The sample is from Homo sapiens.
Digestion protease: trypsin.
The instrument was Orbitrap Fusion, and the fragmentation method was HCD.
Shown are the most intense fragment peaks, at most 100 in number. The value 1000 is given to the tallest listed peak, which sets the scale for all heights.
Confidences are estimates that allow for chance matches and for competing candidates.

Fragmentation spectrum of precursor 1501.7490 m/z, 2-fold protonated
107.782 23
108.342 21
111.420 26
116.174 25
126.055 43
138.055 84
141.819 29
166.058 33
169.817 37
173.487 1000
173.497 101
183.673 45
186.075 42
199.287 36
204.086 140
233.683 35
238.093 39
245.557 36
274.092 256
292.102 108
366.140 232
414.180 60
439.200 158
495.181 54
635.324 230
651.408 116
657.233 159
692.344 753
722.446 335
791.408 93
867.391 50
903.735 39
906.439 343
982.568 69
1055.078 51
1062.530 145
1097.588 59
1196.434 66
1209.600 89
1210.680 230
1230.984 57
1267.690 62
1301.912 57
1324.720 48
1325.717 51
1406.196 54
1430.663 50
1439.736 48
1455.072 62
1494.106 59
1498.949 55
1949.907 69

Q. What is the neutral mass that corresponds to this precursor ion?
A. With 1.00728 as the proton mass, (m/z − 1.00728) × 2 = 3001.483 Da.

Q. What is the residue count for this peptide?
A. 28 residues in total.

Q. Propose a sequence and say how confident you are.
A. LPIVDIAPYDIGGPDQEFGVDVGPVC[Carbamidomethyl]FL (confidence 0.99)

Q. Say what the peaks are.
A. 414.180 is internal-GPVC[Carbamidomethyl], 439.200 is y3, 635.324 is y5, 651.408 is b6, 692.344 is y6, 722.446 is b7, 791.408 is y7, 906.439 is y8, 982.568 is b9, 1062.530 is y10, 1097.588 is b10, 1209.600 is y11, 1210.680 is b11, 1267.690 is b12, 1324.720 is b13, 1325.717 is b13 isotope

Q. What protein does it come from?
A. Collagen alpha-1(III) chain (COL3A1, P02461), residues 1439 to 1466.